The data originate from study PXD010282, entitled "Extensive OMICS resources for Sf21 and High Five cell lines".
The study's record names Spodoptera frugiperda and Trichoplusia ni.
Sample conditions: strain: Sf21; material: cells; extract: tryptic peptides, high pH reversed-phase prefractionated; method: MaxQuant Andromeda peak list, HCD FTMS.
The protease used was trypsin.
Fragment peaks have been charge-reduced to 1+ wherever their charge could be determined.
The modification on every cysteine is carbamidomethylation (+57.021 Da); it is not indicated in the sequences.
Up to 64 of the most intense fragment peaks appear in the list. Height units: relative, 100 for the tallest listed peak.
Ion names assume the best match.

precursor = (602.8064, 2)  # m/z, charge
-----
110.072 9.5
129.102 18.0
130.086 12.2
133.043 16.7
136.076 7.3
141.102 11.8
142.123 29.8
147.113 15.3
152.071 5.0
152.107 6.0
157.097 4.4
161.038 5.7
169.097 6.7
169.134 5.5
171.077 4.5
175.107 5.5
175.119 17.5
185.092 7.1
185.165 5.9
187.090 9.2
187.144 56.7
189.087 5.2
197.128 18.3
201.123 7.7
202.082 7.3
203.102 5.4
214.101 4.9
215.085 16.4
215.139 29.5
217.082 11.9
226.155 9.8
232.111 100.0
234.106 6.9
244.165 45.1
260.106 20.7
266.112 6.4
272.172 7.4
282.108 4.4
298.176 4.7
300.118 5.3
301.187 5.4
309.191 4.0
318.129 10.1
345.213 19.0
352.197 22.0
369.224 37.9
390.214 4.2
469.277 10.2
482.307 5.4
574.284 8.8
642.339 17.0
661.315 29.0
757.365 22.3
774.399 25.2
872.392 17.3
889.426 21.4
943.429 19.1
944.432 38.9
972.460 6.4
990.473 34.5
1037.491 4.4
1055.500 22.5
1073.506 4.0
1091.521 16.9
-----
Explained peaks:
ion	m/z
y1-18	129.102
y1-17	130.086
y1	147.113
int TT-28	175.107
int TT-18	185.092
a2	187.144
int TD-28	189.087
b2-18	197.128
int LS	201.123
int SN	202.082
int TT	203.102
b2	215.139
int TD	217.082
y2-18	226.155
y2	244.165
b3-18	298.176
int TTD-18	300.118
int TTD	318.129
y3	345.213
y5	574.284
y6	661.315
y7-17	757.365
y7	774.399
y8-17	872.392
y8	889.426
b9-18	943.429
y9-18	972.460
y9	990.473
y10-18	1073.506
y10	1091.521
Suggested sequence: ITTDLSNDTPK 99%
Modified residues: none | Formula: C50H85N13O21 | Monoisotopic mass: 1203.5983 Da | Explained intensity: 51% | Backbone bonds with an ion: 9 of 10 | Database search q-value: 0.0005 | Order not shown by the fragments: N7-D8